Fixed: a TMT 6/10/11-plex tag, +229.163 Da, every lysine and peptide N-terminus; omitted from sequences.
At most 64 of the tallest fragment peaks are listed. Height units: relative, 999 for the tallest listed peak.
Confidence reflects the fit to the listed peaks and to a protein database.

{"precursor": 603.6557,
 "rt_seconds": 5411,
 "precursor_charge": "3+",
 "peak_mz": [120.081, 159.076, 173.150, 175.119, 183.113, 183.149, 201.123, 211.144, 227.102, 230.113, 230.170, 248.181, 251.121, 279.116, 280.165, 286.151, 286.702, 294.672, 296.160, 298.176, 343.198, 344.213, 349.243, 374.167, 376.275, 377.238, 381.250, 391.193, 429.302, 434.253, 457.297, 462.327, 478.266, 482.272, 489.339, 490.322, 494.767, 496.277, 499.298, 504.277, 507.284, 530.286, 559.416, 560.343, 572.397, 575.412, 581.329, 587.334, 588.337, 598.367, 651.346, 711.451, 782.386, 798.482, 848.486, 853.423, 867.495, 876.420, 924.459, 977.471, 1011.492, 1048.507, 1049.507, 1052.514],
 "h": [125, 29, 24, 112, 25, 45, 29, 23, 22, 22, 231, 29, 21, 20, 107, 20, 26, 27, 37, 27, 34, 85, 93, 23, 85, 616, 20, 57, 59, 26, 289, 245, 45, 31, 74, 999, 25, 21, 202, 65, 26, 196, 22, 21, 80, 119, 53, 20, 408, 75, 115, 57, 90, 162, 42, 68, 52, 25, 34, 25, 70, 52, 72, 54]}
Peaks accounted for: imm F 120.081, y1 175.119, int(SAA) 230.113, tag ion 230.170, int(PLS-H2O) 280.165, y2-H2O 286.151, int(PLS) 298.176, int(LSAA) 343.198, b1 344.213, y3-NH3 374.167, y3 391.193, a2 429.302, b2 457.297, y4 504.277, a3 560.343, b3 588.337, y5 651.346, y6 782.386, y7 853.423, b6-H2O 867.495, y8 924.459, y9 1011.492
First choice: NIMPLSAAMFLSER
How sure: almost certain, 99%
Molecular formula: C77[13C]4H134N19[15N]O22S2 | Mass error: -4.1 ppm | Cleavages seen: 11 of 13 | Source protein: Ryanodine receptor 1 (RYR1, A0A3Q2ID92) | Order not fixed by the main ion series: P4-L5, S12-E13

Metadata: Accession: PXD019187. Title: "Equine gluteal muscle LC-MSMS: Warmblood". This one is from Equus caballus. Recorded for this sample: strain: Warmblood; material: gluteus medius muscle; mixed groups: myofibrillar myopathy and control horses in one TMT10 set; extract: RIPA buffer protein extract, tryptic peptides. The protease here was trypsin. Analysis was carried out on Q Exactive HF.